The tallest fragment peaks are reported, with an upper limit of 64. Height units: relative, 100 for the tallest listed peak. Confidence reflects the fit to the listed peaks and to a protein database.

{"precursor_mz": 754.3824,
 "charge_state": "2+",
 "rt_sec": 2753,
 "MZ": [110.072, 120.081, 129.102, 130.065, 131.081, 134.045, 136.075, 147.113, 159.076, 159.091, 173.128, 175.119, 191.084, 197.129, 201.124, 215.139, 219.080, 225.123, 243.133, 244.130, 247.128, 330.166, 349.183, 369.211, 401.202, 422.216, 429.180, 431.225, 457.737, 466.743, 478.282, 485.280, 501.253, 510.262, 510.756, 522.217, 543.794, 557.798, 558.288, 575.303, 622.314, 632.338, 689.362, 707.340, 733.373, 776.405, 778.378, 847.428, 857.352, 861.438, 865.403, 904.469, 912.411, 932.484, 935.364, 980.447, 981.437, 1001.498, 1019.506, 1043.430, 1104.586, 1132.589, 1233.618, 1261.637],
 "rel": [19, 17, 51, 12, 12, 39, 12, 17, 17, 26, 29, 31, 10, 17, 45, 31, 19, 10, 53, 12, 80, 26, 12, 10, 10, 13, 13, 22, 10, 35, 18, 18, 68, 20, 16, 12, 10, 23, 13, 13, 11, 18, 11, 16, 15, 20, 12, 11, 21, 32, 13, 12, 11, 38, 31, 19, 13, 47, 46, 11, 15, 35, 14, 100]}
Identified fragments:
internal AS-CO	131.08
y1	134.05
internal AS	159.08
internal LS-CO	173.13
internal TL-H2O	197.13
internal LS	201.12
internal TL	215.14
internal LE-H2O	225.12
internal LE	243.13
y2	247.13
internal SLE	330.17
internal ASLE	401.20
b8-H2O²⁺	422.22
b8²⁺	431.23
b9-H2O²⁺	457.74
b9²⁺	466.74
b10-H2O²⁺	501.25
b10²⁺	510.26
b11-H2O²⁺	557.80
b11-NH3²⁺	558.29
b12-H2O²⁺	622.31
b6	632.34
b7	733.37
b8	861.44
b9	932.48
b10-H2O	1001.50
b10	1019.51
b11	1132.59
b12	1261.64
Peptide: RTLSSSTQASLEID
Reliability: 50%
Other possibilities: RTLSSSTQASIEID - 50%
These differ only by I and L, which have the same mass.
Measured neutral mass: 1506.750 Da

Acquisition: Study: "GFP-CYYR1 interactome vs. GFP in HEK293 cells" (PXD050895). In terms of species, the sample is from Homo sapiens. Digested with trypsin. Which instrument and fragmentation? Q Exactive HF-X and HCD.